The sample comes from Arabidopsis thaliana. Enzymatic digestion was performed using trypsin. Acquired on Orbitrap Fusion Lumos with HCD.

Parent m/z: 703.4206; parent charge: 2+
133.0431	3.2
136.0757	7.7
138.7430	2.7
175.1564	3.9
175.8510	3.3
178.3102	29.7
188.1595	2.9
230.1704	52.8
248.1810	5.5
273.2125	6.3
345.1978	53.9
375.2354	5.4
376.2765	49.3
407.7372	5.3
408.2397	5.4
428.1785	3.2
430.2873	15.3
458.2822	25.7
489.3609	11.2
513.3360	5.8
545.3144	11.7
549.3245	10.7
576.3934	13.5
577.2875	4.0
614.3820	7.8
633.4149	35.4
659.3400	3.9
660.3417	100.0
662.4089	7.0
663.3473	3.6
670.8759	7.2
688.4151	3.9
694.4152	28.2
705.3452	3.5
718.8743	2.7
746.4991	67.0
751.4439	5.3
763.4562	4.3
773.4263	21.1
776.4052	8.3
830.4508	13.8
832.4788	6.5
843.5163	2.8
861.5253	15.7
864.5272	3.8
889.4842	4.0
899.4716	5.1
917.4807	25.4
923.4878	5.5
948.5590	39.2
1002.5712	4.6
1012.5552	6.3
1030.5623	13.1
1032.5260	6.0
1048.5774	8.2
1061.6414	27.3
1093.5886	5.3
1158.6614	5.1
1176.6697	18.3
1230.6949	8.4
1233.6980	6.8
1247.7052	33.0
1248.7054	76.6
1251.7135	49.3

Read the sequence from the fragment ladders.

The precursor is at m/z 703.4206, its charge is 2+, and its neutral mass is 1404.827 Da.

Reading the y ions from the C-terminus, with water plus a proton (19.018) as the start:
y1 376.2765: +357.2587 = K(+229.16)
y2 489.3609: +113.0844 = L/I
y3 576.3934: +87.0325 = S
y4 633.4149: +57.0215 = G
y5 746.4991: +113.0842 = L/I
y6 861.5253: +115.0262 = D
y7 948.5590: +87.0337 = S
y8 1061.6414: +113.0824 = L/I
Subtract the last y ion from the whole peptide (MH+): 344.19 = D with the terminal +229.16

Here is the b series, read from the N-terminus and starting from a proton (1.007):
b1 345.1978: +344.1905 = D with the terminal +229.16
b2 458.2822: +113.0844 = L/I
b3 545.3144: +87.0322 = S
b4 660.3417: +115.0273 = D
b5 773.4263: +113.0846 = L/I
b6 830.4508: +57.0245 = G
b7 917.4807: +87.0299 = S
b8 1030.5623: +113.0816 = L/I
Beyond the last b ion, up to the whole peptide (MH+, less water): 357.26 = K(+229.16)

The peptide that matches is (+229.16)-DISDLGSLK(+229.16), with a calculated mass of 1404.823 Da. The mass differences alone cannot distinguish L from I.

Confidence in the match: 99%
Identified fragments:
660.3417: b4
746.4991: y5
345.1978: b1
230.1704: cleaved tag
376.2765: y1
948.5590: y7
633.4149: y4
694.4152: precursor-H2O²⁺
1061.6414: y8
458.2822: b2
917.4807: b7
773.4263: b5
861.5253: y6
430.2873: a2
830.4508: b6
576.3934: y3
1030.5623: b8
545.3144: b3
489.3609: y2
1012.5552: b8-H2O
899.4716: b7-H2O
1002.5712: a8
889.4842: a7
843.5163: y6-H2O
Probable second peptide in the scan: (+229.16)-GYVLTC(+57.02)VAYPQSDC(+57.02)VIHTHK(+229.16), 4+, precursor 702.37. Ions: y2 513.3360, b3 549.3245, y3 614.3820, b4 662.4089, y4 751.4439, b5 763.4562, y5 864.5272, b6 923.4878, b8 1093.5886